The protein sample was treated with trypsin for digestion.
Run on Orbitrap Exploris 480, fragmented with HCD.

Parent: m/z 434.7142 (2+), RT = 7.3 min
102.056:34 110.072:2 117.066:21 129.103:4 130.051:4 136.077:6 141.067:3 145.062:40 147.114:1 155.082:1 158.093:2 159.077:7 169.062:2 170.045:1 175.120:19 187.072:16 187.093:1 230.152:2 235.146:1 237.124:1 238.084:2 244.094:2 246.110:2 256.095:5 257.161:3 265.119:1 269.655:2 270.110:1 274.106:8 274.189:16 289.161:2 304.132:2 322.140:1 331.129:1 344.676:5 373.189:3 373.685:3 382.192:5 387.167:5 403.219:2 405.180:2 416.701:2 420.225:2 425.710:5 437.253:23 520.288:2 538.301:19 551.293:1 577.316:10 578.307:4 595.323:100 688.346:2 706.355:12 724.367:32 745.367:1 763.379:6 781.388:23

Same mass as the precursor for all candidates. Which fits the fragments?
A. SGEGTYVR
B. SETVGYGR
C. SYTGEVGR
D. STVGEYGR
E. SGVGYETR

Candidate A: SGEGTYVR.

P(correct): 0.99
Identified fragments: Imm-E = 102.06 | a2 = 117.07 | Imm-Y = 136.08 | int. GT-H2O = 141.07 | b2 = 145.06 | y1-NH3 = 158.09 | int. GT = 159.08 | int. GE-H2O = 169.06 | y1 = 175.12 | int. GE = 187.07 | int. TY-CO = 237.12 | int. GEG = 244.09 | a3 = 246.11 | b3-H2O = 256.10 | y2-NH3 = 257.16 | int. TY = 265.12 | y4++ = 269.66 | b3 = 274.11 | y2 = 274.19 | y5-H2O++ = 289.16 | int. GTY-H2O = 304.13 | int. GTY = 322.14 | b4 = 331.13 | y7-H2O++ = 382.19 | y3-NH3 = 420.23 | parent-H2O++ = 425.71 | y3 = 437.25 | y4-H2O = 520.29 | y4 = 538.30 | y5-H2O = 577.32 | y5 = 595.32 | y6-H2O = 706.36 | y6 = 724.37 | y7-H2O = 763.38 | y7 = 781.39